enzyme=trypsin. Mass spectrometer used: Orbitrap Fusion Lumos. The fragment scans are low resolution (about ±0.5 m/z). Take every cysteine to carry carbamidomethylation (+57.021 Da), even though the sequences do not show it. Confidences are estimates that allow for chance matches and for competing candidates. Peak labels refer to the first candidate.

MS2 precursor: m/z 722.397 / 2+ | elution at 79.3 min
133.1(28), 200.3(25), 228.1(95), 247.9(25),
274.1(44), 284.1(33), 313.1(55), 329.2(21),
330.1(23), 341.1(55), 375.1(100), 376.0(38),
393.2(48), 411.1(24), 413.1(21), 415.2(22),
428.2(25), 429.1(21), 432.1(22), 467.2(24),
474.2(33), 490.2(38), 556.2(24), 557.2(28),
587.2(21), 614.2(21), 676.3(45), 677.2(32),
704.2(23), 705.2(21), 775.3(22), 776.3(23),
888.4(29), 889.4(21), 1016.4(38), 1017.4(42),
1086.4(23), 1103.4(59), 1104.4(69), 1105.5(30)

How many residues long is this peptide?
Number of residues: 13.

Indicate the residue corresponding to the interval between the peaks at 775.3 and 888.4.
The spacing comes out at 113.1. That corresponds to leucine or isoleucine (L/I), residue mass 113.1.

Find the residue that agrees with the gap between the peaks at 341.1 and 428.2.
The spacing of 87.1 matches serine (S), whose residue mass is 87.0.

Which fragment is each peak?
247.9	y2
490.2	y4
676.3	y5
775.3	y6
888.4	y7
1016.4	y9
1103.4	y10
228.1	b2
341.1	b3
428.2	b4
556.2	b6
1086.4	y10-NH3
411.1	b4-NH3
467.2	b5-H2O
313.1	a3
889.4	y7 M+1

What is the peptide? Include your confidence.
(ac)-ANISGALVWELTK - near certain, 99%

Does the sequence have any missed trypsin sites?
No missed cleavages.

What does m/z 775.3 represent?
That peak, m/z 775.3, is y6: the last 6 residues (VWELTK), charge 1+.